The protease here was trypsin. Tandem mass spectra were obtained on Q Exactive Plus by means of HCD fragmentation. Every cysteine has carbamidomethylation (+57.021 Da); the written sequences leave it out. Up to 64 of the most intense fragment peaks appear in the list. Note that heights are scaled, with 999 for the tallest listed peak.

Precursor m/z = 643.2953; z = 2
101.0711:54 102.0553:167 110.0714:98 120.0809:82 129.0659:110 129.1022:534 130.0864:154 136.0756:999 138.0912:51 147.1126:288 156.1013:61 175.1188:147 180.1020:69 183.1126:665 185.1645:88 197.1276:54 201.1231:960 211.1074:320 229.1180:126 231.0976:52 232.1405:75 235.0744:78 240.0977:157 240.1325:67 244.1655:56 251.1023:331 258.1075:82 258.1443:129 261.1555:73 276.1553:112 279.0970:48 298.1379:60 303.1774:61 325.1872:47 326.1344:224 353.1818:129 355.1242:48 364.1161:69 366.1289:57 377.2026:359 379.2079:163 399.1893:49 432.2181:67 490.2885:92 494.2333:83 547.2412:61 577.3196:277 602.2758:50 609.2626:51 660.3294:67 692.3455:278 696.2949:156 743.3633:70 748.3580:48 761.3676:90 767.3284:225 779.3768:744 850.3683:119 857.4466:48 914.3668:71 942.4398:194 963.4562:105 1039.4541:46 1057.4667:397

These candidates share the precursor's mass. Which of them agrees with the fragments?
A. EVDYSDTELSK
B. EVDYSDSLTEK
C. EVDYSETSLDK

Result: B, EVDYSDSLTEK. Count the b and y ions that match: 7 for A, 10 for B and 6 for C.

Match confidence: near certain, 99%
Ion assignments: 102.0553 [a1] | 129.1022 [y1-H2O] | 130.0864 [y1-NH3] | 136.0756 [immonium Y] | 147.1126 [y1] | 201.1231 [a2] | 211.1074 [b2-H2O] | 229.1180 [b2] | 231.0976 [internal TE] | 251.1023 [internal YS] | 258.1443 [y2-H2O] | 276.1553 [y2] | 279.0970 [internal DY] | 326.1344 [b3-H2O] | 366.1289 [internal DYS] | 377.2026 [y3] | 490.2885 [y4] | 577.3196 [y5] | 692.3455 [y6] | 761.3676 [y7-H2O] | 779.3768 [y7] | 942.4398 [y8] | 1039.4541 [y9-H2O] | 1057.4667 [y9]